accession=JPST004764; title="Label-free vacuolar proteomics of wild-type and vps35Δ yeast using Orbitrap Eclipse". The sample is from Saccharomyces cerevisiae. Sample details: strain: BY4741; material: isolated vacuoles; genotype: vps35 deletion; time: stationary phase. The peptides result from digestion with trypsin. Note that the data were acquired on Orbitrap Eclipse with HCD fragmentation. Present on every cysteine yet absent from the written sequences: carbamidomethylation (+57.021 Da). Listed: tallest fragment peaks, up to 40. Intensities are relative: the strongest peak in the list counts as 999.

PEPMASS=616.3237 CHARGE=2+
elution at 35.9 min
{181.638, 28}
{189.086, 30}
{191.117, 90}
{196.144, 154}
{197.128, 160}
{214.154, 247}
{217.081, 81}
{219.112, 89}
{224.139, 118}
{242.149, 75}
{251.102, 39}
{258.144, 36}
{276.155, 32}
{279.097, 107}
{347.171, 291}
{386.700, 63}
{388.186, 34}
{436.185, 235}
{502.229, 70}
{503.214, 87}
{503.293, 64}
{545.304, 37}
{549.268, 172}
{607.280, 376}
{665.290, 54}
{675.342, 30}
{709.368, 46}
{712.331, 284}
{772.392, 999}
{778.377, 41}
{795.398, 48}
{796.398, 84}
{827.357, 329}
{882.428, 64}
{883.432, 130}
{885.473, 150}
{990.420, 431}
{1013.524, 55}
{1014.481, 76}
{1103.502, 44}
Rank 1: AFQIPGDQSIR (confidence 99%)
Theoretical neutral mass: 1230.6357 Da | Precursor error: -2.3 ppm | Share of listed intensity explained: 37% | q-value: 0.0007 | Source protein: Vacuolar transporter chaperone 3 complex subunit 3 (VTC3, Q02725) | Position in protein: 426-436 | Organism: Saccharomyces cerevisiae | Peptide ends: one end was not made by the enzyme
Identified fragments:
y7	772.392
b3	347.171
b7-NH3	712.331
y8	885.473
a2	191.117
b2	219.112
y4	503.293
y7(2+)	386.700
y6	675.342